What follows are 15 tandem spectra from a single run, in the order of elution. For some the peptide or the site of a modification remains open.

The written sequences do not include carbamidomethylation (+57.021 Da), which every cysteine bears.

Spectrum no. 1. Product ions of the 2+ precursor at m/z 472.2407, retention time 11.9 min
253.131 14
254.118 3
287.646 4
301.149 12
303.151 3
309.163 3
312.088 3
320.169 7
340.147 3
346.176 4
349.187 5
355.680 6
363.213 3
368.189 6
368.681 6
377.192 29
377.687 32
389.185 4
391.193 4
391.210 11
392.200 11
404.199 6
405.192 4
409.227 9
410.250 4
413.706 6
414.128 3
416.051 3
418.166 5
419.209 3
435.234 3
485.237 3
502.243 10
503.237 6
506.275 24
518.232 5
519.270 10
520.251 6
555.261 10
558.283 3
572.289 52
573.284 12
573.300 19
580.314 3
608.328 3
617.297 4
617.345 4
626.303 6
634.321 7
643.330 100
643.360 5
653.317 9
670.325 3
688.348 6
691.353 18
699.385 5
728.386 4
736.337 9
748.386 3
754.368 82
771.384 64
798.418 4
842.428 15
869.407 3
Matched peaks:
mz,ion
253.131,y2
301.149,b3
320.169,YR internal
346.176,b6^2
377.687,y6-17^2
392.200,y3-17
409.227,y3
518.232,b5-17
555.261,y4-17
572.289,y4
626.303,y5-17
643.330,y5
691.353,b6
754.368,y6-17
771.384,y6
842.428,y7
Assignment: TAQAYRPH
Match probability: 0.99
Other contenders: n/a

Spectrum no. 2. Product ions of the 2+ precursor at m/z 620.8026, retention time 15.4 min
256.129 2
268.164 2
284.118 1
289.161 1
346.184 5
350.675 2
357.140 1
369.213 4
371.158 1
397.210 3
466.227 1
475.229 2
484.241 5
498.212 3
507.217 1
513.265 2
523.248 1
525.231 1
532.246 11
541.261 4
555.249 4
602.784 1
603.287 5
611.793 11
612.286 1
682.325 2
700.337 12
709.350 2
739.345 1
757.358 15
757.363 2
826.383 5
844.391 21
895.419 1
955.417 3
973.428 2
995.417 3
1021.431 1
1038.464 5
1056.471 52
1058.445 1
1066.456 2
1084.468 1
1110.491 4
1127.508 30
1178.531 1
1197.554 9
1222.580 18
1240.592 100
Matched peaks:
mz,ion
268.164,b3
289.161,y3
346.184,y4
350.675,y8^2
357.140,T(-h2o)ESG internal
369.213,a4
371.158,AT(-h2o)ES internal
397.210,b4
466.227,b5-18
475.229,y5
484.241,b5
513.265,a6
523.248,b6-18
532.246,y6
541.261,b6
555.249,y13-18^2
603.287,y7
611.793,precursor-18^2
612.286,precursor-17^2
682.325,y8-18
700.337,y8
709.350,b8
739.345,y9-18
757.358,y9
826.383,y10-18
844.391,y10
895.419,b10
955.417,y11-18
973.428,y11
1038.464,y12-18
1056.471,y12
1110.491,y13-17
1127.508,y13
1240.592,precursor
Assignment: LAT(-h2o)ESGPAGEGGGR
Match probability: 0.85
Other contenders: LATE(-h2o)SGPAGEGGGR - 0.05
Too few site-determining ions to place the modification firmly.

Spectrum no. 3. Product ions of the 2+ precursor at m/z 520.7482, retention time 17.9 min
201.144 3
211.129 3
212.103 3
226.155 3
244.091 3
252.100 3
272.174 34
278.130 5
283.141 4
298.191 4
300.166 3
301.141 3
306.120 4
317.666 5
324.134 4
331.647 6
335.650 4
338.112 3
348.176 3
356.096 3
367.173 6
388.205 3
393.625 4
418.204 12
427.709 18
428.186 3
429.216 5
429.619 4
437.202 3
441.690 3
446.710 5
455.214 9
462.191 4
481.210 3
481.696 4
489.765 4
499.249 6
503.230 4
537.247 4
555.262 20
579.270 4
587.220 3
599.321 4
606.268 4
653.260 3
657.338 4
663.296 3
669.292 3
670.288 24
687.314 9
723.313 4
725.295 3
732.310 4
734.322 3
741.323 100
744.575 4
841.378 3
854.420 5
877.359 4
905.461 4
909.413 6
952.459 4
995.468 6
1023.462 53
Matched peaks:
mz,ion
244.091,AGD internal
272.174,a2
300.166,b2
335.650,y6^2
367.173,b7-18^2
418.204,y4
427.709,y8^2
537.247,y5-18
555.262,y5
653.260,y6-17
670.288,y6
723.313,y7-18
741.323,y7
854.420,y8
Assignment: WIADHAGDR
Match probability: 0.99
Other contenders: n/a

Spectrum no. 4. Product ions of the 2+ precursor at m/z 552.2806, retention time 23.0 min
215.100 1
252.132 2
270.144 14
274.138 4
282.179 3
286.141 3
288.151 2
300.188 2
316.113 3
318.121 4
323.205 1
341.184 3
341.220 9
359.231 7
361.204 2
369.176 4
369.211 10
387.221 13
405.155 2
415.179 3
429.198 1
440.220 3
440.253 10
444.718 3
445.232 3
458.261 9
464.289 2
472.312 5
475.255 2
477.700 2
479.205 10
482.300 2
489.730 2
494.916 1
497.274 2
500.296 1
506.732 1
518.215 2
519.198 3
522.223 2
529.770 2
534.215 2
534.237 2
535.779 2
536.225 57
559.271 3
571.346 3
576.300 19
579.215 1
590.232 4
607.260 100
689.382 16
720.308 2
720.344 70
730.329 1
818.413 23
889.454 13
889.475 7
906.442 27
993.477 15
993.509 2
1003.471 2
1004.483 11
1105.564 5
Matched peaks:
mz,ion
215.100,b2
286.141,b3
361.204,y3
415.179,b4
445.232,y8^2
475.255,y4
559.271,y5-17
576.300,y5
689.382,y6
818.413,y7
889.454,y8
1004.483,y9
Assignment: VDAQ(deam)ITNVDK
Match probability: 0.99
Other contenders: n/a

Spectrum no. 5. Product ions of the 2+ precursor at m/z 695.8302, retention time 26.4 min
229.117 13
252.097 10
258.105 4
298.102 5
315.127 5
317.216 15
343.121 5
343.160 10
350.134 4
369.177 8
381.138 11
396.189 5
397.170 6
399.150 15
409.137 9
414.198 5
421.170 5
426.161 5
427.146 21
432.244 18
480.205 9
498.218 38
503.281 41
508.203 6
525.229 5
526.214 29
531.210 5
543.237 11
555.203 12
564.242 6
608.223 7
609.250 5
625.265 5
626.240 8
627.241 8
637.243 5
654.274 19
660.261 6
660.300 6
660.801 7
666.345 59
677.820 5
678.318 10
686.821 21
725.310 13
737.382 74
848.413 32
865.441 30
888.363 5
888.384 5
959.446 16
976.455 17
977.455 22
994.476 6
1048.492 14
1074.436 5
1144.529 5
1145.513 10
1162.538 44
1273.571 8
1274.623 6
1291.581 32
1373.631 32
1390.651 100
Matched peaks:
mz,ion
229.117,b2
315.127,ENA internal
317.216,y3
343.160,b3
350.134,YAD internal
396.189,b4-18
397.170,b4-17
414.198,b4
421.170,AYAD internal
426.161,NAEQ(-nh3) internal
432.244,y4
503.281,y5
525.229,b5-18
526.214,b5-17
543.237,b5
637.243,b6-17
654.274,b6
666.345,y6
686.821,precursor-18^2
725.310,b7
737.382,y7
848.413,y8
888.363,b8
959.446,y9-18
977.455,y9
1048.492,y10
1074.436,b10
1144.529,y11-18
1145.513,y11-17
1162.538,y11
1273.571,y12-18
1291.581,y12
1390.651,precursor
Assignment: VENAEQ(-nh3)AYADAVK
Match probability: 0.55
Other contenders: n/a

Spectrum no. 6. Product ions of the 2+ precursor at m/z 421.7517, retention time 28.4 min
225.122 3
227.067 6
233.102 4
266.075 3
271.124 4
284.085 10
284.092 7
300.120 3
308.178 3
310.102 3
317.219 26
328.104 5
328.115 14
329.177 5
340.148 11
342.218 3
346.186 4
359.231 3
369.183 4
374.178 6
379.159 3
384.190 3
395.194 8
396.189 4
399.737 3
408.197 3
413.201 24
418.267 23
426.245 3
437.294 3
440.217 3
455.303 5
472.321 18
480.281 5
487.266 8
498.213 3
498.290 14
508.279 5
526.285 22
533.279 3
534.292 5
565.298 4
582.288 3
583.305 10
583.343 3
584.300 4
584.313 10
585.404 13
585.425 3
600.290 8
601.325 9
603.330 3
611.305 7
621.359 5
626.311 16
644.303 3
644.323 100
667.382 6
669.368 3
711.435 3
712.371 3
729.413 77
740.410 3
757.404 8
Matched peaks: no assignments
Assignment: unidentified

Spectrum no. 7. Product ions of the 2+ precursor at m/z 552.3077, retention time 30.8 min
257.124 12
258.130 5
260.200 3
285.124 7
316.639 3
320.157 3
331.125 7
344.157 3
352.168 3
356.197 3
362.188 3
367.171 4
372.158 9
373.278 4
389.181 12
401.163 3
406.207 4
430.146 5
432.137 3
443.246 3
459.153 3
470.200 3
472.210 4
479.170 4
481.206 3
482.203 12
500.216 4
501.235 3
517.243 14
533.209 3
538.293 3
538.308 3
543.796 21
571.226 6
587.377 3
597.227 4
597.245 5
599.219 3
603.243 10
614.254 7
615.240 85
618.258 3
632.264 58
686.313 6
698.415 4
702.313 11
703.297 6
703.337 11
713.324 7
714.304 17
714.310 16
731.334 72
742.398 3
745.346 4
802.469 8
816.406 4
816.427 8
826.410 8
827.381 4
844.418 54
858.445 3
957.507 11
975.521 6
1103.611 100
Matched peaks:
mz,ion
260.200,y2
320.157,b3
373.278,y3
389.181,b4
500.216,b5-17
517.243,b5
543.796,precursor-17^2
587.377,y5
614.254,b6-18
615.240,b6-17
632.264,b6
698.415,y6-17
703.337,a7
713.324,b7-18
714.310,b7-17
731.334,b7
816.427,a8
826.410,b8-18
827.381,b8-17
844.418,b8
957.507,b9
1103.611,precursor
Assignment: GVYS(-h2o)QDVILK
Match probability: 0.65
Other contenders: n/a

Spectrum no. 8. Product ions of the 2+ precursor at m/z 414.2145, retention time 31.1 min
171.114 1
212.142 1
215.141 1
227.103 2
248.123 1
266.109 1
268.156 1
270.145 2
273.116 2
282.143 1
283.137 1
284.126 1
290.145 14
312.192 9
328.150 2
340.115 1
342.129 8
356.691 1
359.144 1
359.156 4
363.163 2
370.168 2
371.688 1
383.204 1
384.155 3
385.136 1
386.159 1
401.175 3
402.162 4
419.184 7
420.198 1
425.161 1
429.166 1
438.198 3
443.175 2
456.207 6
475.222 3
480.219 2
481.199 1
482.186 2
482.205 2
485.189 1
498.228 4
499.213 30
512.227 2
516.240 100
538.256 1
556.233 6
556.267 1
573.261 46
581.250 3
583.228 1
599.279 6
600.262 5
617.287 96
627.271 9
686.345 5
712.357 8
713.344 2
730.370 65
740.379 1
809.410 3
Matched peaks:
mz,ion
227.103,PE internal
273.116,y2-17
290.145,y2
312.192,b3
328.150,TPE internal
342.129,PED internal
401.175,y3-18
402.162,y3-17
419.184,y3
443.175,TPED internal
498.228,y4-18
499.213,y4-17
516.240,y4
599.279,y5-18
600.262,y5-17
617.287,y5
712.357,y6-18
713.344,y6-17
730.370,y6
Assignment: PLTPEDR
Match probability: 0.99
Other contenders: n/a

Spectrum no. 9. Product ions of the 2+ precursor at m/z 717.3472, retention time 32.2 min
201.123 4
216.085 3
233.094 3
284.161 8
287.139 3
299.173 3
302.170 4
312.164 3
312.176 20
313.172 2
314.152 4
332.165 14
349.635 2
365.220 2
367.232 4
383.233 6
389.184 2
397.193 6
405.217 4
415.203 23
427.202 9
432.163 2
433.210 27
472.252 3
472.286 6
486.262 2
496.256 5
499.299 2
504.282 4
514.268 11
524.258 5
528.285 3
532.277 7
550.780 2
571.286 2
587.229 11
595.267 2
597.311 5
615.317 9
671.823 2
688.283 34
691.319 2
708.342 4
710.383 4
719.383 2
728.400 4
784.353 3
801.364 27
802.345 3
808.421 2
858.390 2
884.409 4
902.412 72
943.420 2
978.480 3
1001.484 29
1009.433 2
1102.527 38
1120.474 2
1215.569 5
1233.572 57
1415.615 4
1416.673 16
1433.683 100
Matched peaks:
mz,ion
201.123,b2
233.094,MT internal
284.161,TVT-18 internal
302.170,TVT internal
312.176,y2
314.152,b3-18
332.165,b3
405.217,a4
415.203,b4-18
427.202,y3
433.210,b4
504.282,a5
514.268,b5-18
532.277,b5
587.229,y4
615.317,b6-18
688.283,y5
708.342,precursor-18^2
728.400,b7-18
784.353,y6-17
801.364,y6
884.409,y7-18
902.412,y7
1001.484,y8
1102.527,y9
1215.569,y10-18
1233.572,y10
1433.683,precursor
Assignment: TVMTVTLTCDHR
Match probability: 0.99
Other contenders: n/a

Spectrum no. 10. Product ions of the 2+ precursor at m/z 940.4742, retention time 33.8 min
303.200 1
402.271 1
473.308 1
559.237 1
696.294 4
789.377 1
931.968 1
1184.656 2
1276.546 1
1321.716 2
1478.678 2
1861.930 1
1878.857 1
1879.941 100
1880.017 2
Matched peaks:
mz,ion
303.200,y3
402.271,y4
473.308,y5
559.237,b5
696.294,b6
789.377,b15^2
931.968,precursor-17^2
1184.656,y12
1276.546,b12-18
1321.716,y13
1478.678,b14
1879.941,precursor
Assignment: DDTVQHPDGEVTIAVVGK
Match probability: 0.90
Other contenders: n/a

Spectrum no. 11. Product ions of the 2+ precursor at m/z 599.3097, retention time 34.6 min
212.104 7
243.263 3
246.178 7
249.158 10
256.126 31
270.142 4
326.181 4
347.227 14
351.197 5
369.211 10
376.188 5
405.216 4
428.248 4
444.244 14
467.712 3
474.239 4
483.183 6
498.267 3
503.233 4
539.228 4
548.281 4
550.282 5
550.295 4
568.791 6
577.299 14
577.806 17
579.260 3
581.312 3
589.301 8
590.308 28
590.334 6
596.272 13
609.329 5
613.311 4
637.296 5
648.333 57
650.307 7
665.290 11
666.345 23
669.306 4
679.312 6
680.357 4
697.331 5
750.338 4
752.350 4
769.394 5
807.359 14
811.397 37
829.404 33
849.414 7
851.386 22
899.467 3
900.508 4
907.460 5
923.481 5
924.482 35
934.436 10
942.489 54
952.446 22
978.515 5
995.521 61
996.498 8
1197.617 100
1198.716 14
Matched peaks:
mz,ion
246.178,y2
256.126,b3-18
347.227,y3
369.211,b4-18
444.244,y4
498.267,y9^2
550.282,b5
589.301,b6-18
590.308,precursor-18^2
648.333,y6
811.397,y7
851.386,b8
907.460,y8-17
924.482,y8
934.436,b9-18
952.446,b9
995.521,y9
1197.617,precursor
Assignment: TTALYGFD(-h2o)TVK
Match probability: 0.85
Other contenders: n/a

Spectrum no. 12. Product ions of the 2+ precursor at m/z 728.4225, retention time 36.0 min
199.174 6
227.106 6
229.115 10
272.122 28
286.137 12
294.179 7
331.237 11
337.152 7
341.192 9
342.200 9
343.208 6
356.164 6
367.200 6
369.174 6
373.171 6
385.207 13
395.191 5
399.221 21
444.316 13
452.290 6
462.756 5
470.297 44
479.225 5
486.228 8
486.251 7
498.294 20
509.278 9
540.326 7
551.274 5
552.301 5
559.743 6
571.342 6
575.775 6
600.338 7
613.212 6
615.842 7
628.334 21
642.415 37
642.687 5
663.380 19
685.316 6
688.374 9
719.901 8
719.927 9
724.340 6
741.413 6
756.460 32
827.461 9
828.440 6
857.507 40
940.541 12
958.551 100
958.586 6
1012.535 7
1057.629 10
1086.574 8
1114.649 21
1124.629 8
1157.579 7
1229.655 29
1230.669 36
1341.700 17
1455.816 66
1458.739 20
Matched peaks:
mz,ion
272.122,DGV internal
286.137,IDG internal
331.237,y3
342.200,b3
373.171,DGVT internal
385.207,IDGV internal
399.221,b4
444.316,y4
470.297,a5
498.294,b5
642.415,y6
663.380,y13-17^2
719.901,precursor-17^2
756.460,y7
857.507,y8
940.541,y9-18
958.551,y9
1012.535,b10
1057.629,y10
1114.649,y11
1229.655,y12
1230.669,y12+i
Assignment: LIDGVTTNPTLIAK
Match probability: 0.99
Other contenders: n/a

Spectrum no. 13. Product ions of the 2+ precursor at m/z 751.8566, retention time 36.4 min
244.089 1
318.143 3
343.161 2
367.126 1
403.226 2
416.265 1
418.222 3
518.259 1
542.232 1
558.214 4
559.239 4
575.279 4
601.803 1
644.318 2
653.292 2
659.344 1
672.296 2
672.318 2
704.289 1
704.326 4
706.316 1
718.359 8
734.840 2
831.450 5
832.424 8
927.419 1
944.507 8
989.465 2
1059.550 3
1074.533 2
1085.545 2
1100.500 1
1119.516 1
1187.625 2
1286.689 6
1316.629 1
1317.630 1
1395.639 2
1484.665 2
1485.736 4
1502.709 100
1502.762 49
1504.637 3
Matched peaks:
mz,ion
403.226,y3
518.259,y4
542.232,b10-17^2
558.214,b5
575.279,y5
601.803,y10^2
653.292,b6-18
704.326,y6
832.424,y7
1074.533,y9
1100.500,b10
1317.630,y11
1502.709,precursor
Assignment: GQDQEIKEGDEVR
Match probability: 0.90
Other contenders: n/a

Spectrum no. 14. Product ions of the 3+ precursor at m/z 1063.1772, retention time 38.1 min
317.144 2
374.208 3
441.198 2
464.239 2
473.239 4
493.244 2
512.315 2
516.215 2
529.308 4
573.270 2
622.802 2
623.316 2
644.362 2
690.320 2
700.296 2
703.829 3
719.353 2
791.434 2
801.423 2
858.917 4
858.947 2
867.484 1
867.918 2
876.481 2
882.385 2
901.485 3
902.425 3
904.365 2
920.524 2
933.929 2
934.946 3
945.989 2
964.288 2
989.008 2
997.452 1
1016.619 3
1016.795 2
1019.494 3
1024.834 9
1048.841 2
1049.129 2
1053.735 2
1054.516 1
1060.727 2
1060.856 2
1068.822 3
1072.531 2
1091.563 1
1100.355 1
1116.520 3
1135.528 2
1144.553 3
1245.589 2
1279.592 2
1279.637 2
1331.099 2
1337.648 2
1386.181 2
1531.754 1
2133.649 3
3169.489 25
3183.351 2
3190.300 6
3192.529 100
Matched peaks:
mz,ion
529.308,y4
703.829,b14^2
791.434,y6
858.917,b17-18^2
867.918,b17^2
901.485,y7-18
902.425,b8
1024.834,y27^3
1054.516,b10-18
1072.531,b10
Assignment: N(deam)GTTLREEAVGGGYLTNEEFEQYVRPEK
Match probability: 0.55
Other contenders: n/a

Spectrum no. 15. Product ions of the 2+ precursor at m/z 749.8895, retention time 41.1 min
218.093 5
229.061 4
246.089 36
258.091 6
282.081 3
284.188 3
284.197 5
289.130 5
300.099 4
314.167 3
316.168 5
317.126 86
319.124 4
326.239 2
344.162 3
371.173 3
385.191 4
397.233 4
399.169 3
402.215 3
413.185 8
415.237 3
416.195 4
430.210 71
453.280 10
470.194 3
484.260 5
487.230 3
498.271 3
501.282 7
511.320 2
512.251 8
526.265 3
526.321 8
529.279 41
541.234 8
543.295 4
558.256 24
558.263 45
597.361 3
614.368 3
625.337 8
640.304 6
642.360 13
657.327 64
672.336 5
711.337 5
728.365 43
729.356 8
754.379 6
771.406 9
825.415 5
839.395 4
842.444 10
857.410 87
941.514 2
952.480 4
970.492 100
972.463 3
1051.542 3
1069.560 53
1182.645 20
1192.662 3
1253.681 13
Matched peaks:
mz,ion
218.093,a2
229.061,b2-17
246.089,b2
284.197,ALV internal
289.130,a3
300.099,b3-17
316.168,MAL internal
317.126,b3
402.215,a4
413.185,b4-17
415.237,MALV internal
430.210,b4
470.194,y4-17
487.230,y4
501.282,a5
512.251,b5-17
529.279,b5
541.234,y5-17
558.263,y5
614.368,a6
625.337,b6-17
640.304,y6-17
642.360,b6
657.327,y6
711.337,y7-17
728.365,y7
754.379,b7-17
771.406,b7
825.415,b8-17
839.395,y8-18
842.444,b8
857.410,y8
941.514,b9
952.480,y9-18
970.492,y9
1051.542,y10-18
1069.560,y10
1182.645,y11
1253.681,y12
Assignment: NMALVLEAVAS(-h2o)NER
Match probability: 0.55
Other contenders: NMALVLEAVASNE(-h2o)R - 0.35
Too few site-determining ions to place the modification firmly.

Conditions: Species: Caulobacter vibrioides NA1000. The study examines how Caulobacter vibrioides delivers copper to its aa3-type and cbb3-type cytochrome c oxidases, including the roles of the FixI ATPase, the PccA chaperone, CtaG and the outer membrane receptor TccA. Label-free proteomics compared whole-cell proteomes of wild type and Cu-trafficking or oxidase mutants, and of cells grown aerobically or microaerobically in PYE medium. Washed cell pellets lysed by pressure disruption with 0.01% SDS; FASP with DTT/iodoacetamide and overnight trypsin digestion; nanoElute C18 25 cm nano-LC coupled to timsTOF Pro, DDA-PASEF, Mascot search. The sample: strain: NA1000; material: whole cells. The proteins were cleaved with trypsin. The mass spectrometer used for acquisition was timsTOF Pro.